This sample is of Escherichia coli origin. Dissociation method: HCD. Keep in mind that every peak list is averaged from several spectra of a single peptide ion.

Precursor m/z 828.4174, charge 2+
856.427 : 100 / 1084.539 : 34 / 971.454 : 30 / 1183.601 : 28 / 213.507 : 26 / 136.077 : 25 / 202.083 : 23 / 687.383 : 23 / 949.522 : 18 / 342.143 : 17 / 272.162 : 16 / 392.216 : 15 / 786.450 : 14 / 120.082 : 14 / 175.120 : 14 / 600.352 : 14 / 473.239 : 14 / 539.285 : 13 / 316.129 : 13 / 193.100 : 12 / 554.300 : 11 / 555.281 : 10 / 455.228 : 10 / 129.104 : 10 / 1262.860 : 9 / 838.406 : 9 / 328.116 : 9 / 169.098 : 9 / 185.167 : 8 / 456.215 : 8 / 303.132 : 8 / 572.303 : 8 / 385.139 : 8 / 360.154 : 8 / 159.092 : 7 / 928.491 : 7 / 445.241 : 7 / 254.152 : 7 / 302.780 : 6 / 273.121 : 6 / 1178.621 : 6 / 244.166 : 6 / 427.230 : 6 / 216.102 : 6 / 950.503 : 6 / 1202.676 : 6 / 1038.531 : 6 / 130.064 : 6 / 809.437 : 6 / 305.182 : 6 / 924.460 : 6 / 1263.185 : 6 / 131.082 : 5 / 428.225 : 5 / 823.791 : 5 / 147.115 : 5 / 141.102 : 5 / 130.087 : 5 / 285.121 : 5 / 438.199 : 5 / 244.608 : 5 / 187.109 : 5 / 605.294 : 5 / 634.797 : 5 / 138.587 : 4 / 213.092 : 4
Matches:
#1 SNTGLVIDPY(+57.02)FSGTK | 99%
Molecular formula: C74H114N18O25
Theoretical neutral mass: 1654.8203 Da
Cleavages seen: 11 of 14
From protein: Glycerol kinase (glpK, P0A6F3)
Species: Escherichia coli
Stretches of unproven order: S1-N2, P9-Y10, G13-T14
Assignments: 120.082 = imm F, 129.104 = y1-H2O, 130.087 = y1-NH3, 136.077 = imm Y, 147.115 = y1, 202.083 = b2, 213.092 = int(DP), 216.102 = int(NT), 254.152 = int(TGL-H2O), 272.162 = int(TGL), 273.121 = int(NTG), 285.121 = b3-H2O, 303.132 = b3, 305.182 = y3, 342.143 = b4-H2O, 360.154 = b4, 392.216 = y4, 445.241 = a5, 455.228 = b5-H2O, 456.215 = b5-NH3, 473.239 = b5, 539.285 = y5, 554.300 = b6-H2O, 555.281 = b6-NH3, 572.303 = b6, 838.406 = y7-H2O, 856.427 = y7, 971.454 = y8, 1084.539 = y9, 1183.601 = y10